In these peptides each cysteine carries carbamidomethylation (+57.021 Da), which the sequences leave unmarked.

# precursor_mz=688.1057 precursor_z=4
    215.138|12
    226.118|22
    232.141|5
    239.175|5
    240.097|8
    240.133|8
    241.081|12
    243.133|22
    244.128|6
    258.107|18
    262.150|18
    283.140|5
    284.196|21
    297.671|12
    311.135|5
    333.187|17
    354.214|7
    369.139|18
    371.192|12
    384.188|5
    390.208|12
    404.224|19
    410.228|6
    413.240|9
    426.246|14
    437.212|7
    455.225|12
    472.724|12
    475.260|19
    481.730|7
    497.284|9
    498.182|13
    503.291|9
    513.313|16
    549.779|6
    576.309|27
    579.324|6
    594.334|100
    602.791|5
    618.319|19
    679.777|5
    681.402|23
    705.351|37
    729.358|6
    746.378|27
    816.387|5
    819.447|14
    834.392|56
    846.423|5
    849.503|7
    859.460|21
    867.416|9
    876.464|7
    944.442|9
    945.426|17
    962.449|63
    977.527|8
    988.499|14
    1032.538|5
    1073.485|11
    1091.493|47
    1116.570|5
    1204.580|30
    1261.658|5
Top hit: GSAPAASQPAGKPQPGPTTATGPQPAGPPR
Estimated probability: 90%
Modified residues: none
Chemical formula: C118H189N37O39
Calculated monoisotopic mass: 2748.3943 Da
Intensity explained: 19%
Bonds covered: 7 of 29
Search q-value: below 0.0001
Fragment ions: y_6 2+ 297.67; b_5 384.19; y_8 2+ 410.23; y_4 426.25; b_6-H2O 437.21; b_6 455.23; y_5 497.28; y_6 594.33; y_8 819.45; y_9 876.46
Looks chimeric with: AVLEQEETAAASR [z=2] - y_2 262.15; b_3 284.20; y_3 333.19; y_4 404.22; b_4 413.24; y_5 475.26; y_6 576.31; y_7 705.35; y_8 834.39; y_9 962.45; y_10 1091.49; y_11 1204.58

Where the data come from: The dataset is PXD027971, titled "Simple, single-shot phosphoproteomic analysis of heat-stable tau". Species in the dataset: Macaca mulatta and Rattus norvegicus. Sample details: material: dorsolateral prefrontal cortex; time: 15.5 years of age; age group: young; extract: heat-stable fraction, total lysate (unenriched). Proteins were proteolysed with trypsin. Data were collected on Q Exactive.